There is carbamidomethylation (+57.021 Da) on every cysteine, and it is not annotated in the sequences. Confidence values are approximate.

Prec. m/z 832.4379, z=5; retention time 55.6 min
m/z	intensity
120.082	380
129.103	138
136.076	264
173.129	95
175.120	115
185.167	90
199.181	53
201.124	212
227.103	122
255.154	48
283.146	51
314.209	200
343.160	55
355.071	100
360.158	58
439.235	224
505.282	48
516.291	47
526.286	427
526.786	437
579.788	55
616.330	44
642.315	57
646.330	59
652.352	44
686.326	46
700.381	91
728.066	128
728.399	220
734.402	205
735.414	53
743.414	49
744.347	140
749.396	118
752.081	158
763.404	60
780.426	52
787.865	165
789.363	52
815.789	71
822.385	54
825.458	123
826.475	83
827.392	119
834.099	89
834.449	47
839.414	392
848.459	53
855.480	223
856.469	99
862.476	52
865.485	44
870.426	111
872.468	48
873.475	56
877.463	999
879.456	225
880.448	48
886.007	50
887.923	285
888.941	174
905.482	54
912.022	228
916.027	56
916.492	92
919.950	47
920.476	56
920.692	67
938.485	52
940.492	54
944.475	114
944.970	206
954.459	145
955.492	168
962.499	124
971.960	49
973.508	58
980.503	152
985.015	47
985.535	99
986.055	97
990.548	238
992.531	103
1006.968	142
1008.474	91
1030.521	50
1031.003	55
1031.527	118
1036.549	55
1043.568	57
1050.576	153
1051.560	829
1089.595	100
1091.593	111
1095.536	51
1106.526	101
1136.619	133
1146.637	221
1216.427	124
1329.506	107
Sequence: AEADKNDKAVKDLVVLLFETALLSSGFSLEDPQTHSNR - good
Formula: C182H293N49O62; Monoisotopic mass: 4157.1281 Da; Error: +6.0 ppm; Bond coverage: 10 of 37; Protein match: Heat shock protein HSP 90-beta (HSP90AB1, P08238); Location: 642-679; Measured neutral mass: 4157.153 Da; Order not shown by the fragments: A1-V14, V15-L16, F18-E19, T20-A21, L23-S24, G26-D31, P32-N37
Identified fragments: imm. F 120.082, y1 175.120, b19+++ 700.381, y13++ 744.347, b14++ 749.396, y14++ 787.865, y7-NH3 822.385, y7 839.414, b16++ 855.480, y16++ 887.923, b17++ 912.022, y17++ 944.475, y17++ 13C 944.970, y19++ 1030.521, b20-H2O++ 1091.593

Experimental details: Origin (species): Homo sapiens. Peptides were generated by digestion with trypsin. The technique used to fragment the peptides was HCD.